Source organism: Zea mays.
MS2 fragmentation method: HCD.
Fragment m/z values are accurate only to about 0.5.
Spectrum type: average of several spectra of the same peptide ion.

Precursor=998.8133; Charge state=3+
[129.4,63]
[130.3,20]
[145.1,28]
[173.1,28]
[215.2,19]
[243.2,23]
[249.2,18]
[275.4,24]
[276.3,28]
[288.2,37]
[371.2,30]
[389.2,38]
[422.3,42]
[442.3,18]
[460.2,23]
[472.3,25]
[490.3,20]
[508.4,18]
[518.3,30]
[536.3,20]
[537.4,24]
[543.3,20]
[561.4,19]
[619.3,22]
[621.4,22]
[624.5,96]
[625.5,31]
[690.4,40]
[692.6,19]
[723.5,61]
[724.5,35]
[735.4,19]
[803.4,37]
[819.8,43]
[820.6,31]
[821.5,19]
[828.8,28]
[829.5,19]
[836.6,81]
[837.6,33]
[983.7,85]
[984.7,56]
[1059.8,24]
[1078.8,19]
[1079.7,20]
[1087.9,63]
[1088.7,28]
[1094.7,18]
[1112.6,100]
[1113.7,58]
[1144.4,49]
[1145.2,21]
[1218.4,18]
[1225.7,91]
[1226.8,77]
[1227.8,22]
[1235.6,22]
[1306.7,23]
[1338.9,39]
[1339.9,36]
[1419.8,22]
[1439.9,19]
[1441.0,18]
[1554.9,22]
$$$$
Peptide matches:
1. ATN(+0.98)GDTFLGGEDFDNTLLEFLVSDFKK	95%
Modified residues: deamidation on N3 | Monoisotopic mass: 2993.4182 Da | Share of listed intensity explained: 65%
Assigned peaks: 1112.6 y9 | 624.5 y5 | 1225.7 y10 | 983.7 y8 | 836.6 y7 | 1226.8 y10 13C | 1087.9 y19^2+ | 723.5 y6 | 1113.7 y9 13C | 984.7 y8 13C | 1144.4 y20^2+ | 422.3 y3 | 690.4 b7-18 | 1338.9 y11 | 288.2 b3 | 803.4 b8-18 | 1339.9 y11 13C | 724.5 y6 13C | 837.6 y7 13C | 625.5 y5 13C | 173.1 b2 | 145.1 a2 | 828.8 b16^2+ | 537.4 y4 | 275.4 y2 | 460.2 b5 | 543.3 b6-18 | 561.4 b6 | 1078.8 y19-18^2+ | 1439.9 y12 | 1094.7 y9-18 | 442.3 b5-18 | 1441.0 y12 13C